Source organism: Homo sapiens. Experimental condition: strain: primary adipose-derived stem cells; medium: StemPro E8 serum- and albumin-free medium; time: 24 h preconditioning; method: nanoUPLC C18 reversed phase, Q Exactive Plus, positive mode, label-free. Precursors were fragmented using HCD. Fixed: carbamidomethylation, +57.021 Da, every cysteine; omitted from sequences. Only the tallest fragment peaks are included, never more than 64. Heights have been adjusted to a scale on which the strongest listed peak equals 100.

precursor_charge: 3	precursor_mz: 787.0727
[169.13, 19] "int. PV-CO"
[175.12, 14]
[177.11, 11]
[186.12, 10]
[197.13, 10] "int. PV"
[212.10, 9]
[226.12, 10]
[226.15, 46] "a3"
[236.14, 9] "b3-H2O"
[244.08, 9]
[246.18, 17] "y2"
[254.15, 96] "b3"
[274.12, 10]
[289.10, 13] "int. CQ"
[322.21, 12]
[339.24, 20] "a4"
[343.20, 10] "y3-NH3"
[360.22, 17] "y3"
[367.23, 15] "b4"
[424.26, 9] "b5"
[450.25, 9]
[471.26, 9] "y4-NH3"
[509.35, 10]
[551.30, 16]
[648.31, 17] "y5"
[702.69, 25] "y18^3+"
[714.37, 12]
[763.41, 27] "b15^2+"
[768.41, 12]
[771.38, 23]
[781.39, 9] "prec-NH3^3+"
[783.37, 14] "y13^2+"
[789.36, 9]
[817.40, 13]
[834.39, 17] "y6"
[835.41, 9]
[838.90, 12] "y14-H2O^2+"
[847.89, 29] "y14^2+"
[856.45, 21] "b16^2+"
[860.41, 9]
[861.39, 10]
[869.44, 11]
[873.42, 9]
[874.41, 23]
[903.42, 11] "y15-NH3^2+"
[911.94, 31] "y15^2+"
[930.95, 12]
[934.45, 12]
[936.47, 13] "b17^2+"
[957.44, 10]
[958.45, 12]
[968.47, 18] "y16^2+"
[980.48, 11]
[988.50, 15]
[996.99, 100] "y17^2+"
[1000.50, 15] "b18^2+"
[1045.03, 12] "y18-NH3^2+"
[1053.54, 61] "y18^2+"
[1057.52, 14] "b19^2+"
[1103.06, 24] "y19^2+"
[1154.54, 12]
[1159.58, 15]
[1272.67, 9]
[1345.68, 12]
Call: GPVLGLKECTRGSAVWCQNVK
Confidence: 99%
Calculated monoisotopic mass: 2358.1937 Da; Error: +1.1 ppm; Source protein: Prosaposin (PSAP, P07602); Neutral mass: 2358.196 Da